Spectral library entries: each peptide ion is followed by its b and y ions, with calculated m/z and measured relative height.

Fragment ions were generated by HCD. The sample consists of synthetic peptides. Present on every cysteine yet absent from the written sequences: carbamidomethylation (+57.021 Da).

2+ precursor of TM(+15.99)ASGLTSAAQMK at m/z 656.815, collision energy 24
147.113 30 y1
249.090 619 b2
278.153 90 y2
320.127 280 b3
406.212 60 y3
407.159 150 b4
464.181 40 b5
477.249 80 y4
532.774 20 y11(2+)
548.286 60 y5
577.265 100 b6
606.292 100 y12(2+)
635.318 180 y6
678.313 30 b7
736.366 410 y7
765.345 10 b8
836.382 20 b9
849.450 120 y8
906.471 350 y9
993.503 460 y10
1035.478 30 b11
1064.541 999 y11
1166.518 20 b12

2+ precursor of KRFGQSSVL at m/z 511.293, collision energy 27
132.102 110 y1
231.170 160 y2
285.203 50 b2
352.696 40 b6(2+)
396.212 310 b7(2+)
405.234 30 y4
445.746 999 b8(2+)
489.293 20 b4
617.352 100 b5
704.384 90 b6
737.383 30 y7
791.416 240 b7
890.484 240 b8
893.484 40 y8

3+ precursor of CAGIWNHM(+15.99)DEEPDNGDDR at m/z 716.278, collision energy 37
175.119 569 y1
232.075 539 b2
289.096 999 b3
290.146 749 y2
394.662 120 y7(2+)
402.181 50 b4
420.185 40 b7(2+)
462.194 100 y4
576.237 879 y5
691.264 450 y6
723.265 50 y12(2+)
788.317 999 y7
839.362 30 b7
917.360 160 y8
1046.402 200 y9
1161.429 220 y10
1308.464 40 y11

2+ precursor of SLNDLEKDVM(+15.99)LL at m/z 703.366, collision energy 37
132.102 190 y1
201.123 999 b2
245.186 739 y2
315.166 210 b3
392.221 130 y3
430.193 549 b4
458.225 130 b8(2+)
543.277 120 b5
603.308 160 y10(2+)
606.317 10 y5
672.320 150 b6
734.412 190 y6
800.415 60 b7
863.454 170 y7
915.442 869 b8
976.538 80 y8
1014.510 559 b9
1091.565 60 y9
1161.546 190 b10
1205.608 70 y10

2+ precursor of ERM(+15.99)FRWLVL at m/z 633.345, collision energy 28
132.102 70 y1
231.170 170 y2
286.151 100 b2
368.682 80 b5(2+)
433.186 30 b3
461.721 50 b6(2+)
518.263 80 b7(2+)
567.797 340 b8(2+)
568.823 999 y8(2+)
686.435 30 y5
833.503 100 y6
980.539 80 y7

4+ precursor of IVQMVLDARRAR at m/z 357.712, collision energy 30
175.119 80 y1
210.470 356 y5(3+)
213.160 115 b2
246.156 46 y2
286.507 46 y7(3+)
315.201 999 y5(2+)
319.530 92 y8(3+)
341.218 46 b3
363.210 103 y9(3+)
372.715 161 y6(2+)
429.257 264 y7(2+)
478.791 413 y8(2+)
544.311 574 y9(2+)
608.341 264 y10(2+)

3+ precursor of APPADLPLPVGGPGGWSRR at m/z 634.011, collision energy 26
169.097 140 b2
266.150 20 b3
337.187 10 b4
452.214 10 b5
563.299 10 y11(2+)
565.298 30 b6
668.368 170 y13(2+)
724.910 130 y14(2+)
782.423 70 y15(2+)
817.942 70 y16(2+)
866.468 999 y17(2+)

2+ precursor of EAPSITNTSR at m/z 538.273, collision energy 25
201.087 30 b2
363.199 10 y3
438.233 999 y8(2+)
473.751 20 y9(2+)
477.242 40 y4
578.289 190 y5
691.373 50 y6
778.405 60 y7
875.458 110 y8

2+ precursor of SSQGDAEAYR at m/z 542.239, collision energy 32
175.071 140 b2
175.119 100 y1
303.130 10 b3
338.182 110 y2
360.151 30 b4
409.219 310 y3
455.207 30 y8(2+)
475.178 10 b5
538.262 240 y4
609.299 400 y5
724.326 200 y6
781.348 999 y7
909.406 190 y8

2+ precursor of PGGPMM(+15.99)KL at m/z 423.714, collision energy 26
132.102 220 y1
155.081 290 b2
212.103 190 b3
260.197 230 y2
309.156 30 b4
318.166 80 y5(2+)
346.677 60 y6(2+)
358.167 100 b7(2+)
407.232 130 y3
440.196 250 b5
538.273 40 y4
587.232 280 b6
635.326 150 y5
692.347 410 y6
715.327 160 b7
749.368 999 y7

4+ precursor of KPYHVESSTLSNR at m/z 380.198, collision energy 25
175.119 90 y1
188.601 20 y3(2+)
226.155 10 b2
245.143 20 y4(2+)
289.162 100 y2
376.194 999 y3
377.191 150 y10(3+)
377.698 100 b6(2+)
421.214 120 b7(2+)
447.220 50 y8(2+)
464.730 70 b8(2+)
489.278 150 y4
515.254 140 b9(2+)
526.277 40 b4
625.346 30 b5
754.388 20 b6
841.420 30 b7
928.452 30 b8